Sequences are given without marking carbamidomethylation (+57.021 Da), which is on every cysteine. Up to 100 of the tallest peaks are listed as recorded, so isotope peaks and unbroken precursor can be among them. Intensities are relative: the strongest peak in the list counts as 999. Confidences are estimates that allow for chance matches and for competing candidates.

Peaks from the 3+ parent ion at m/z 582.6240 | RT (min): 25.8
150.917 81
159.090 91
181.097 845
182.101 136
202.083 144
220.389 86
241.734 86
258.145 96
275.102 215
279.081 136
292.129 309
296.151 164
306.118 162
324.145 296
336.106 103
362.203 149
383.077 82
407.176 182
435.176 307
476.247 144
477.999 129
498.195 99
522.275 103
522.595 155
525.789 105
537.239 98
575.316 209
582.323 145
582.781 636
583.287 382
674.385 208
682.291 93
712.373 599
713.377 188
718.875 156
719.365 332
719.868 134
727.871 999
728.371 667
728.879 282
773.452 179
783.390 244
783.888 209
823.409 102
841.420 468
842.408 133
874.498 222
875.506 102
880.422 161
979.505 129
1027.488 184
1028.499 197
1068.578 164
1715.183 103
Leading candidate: YQGGSNAGHTVVVNSQK
Match confidence: 99%
Molecular formula: C73H116N24O26
Calculated monoisotopic mass: 1744.8493 Da
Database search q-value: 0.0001
Protein's organism: Aquifex aeolicus
Fragment assignments:
mz,ion
202.083,internal SN
258.145,y2-NH3
275.102,b2-NH3
292.129,b2
362.203,y3
476.247,y4
525.789,y10-H2O++
575.316,y5
674.385,y6
727.871,y15++
728.371,y15++ M+1
728.879,y15++ M+2
773.452,y7
783.390,y16-NH3++
783.888,y16-NH3++ M+1
874.498,y8
875.506,y8 M+1
1068.578,y10

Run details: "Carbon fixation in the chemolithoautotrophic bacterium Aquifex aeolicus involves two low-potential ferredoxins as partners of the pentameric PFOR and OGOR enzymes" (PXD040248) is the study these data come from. The sample was obtained from Aquifex aeolicus. Protease used: trypsin. Acquired on Q Exactive with HCD.